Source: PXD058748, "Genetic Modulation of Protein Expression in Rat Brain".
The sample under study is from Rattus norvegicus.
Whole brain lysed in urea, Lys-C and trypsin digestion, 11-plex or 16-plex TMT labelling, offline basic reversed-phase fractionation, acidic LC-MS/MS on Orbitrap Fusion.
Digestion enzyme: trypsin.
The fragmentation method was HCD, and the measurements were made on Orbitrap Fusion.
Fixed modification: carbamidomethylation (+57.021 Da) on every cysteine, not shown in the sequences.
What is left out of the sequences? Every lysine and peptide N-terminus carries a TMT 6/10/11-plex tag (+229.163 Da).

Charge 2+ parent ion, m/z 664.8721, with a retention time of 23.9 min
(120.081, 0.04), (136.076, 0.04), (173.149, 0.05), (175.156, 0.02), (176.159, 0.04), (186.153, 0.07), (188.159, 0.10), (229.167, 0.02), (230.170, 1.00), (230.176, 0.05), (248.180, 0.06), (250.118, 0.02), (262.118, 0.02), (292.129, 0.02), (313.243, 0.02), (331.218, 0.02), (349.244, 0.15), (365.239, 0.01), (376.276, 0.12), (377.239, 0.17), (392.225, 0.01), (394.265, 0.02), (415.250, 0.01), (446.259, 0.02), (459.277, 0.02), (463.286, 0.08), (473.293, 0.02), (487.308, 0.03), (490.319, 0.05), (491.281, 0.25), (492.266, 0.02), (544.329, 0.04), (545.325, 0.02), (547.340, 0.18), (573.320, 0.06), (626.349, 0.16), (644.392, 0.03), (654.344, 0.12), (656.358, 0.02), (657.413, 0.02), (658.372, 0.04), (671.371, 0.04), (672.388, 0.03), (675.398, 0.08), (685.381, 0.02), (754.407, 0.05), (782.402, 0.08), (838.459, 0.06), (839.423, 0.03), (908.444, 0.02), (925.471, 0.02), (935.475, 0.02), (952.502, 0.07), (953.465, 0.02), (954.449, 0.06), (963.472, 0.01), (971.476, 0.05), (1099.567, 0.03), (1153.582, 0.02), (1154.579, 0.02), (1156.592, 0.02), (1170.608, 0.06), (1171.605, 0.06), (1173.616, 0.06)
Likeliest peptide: FNYQGNK 0.99
Chemical formula: C55[13C]8H95N13[15N]2O16
Calculated mass: 1327.7290 Da
Precursor mass error: +0.5 ppm
Bond coverage: 6 of 6
Protein: DmX-like protein 1 (Dmxl1, A0A8I5ZU67)
Assignments: cleaved tag 230.170; b2 491.281; y3 547.340; b1 377.239; a3 626.349; a1 349.244; y1 376.276; b3 654.344; b4 782.402; y4 675.398; a2 463.286; y6 952.502; y5 838.459; y2 490.319; a4 754.407; y4-NH3 658.372; Imm-F 120.081; Imm-Y 136.076; b5 839.423; parent-NH3(2+) 656.358; b6 953.465; a6 925.471; internal YQ 292.129; y2-NH3 473.293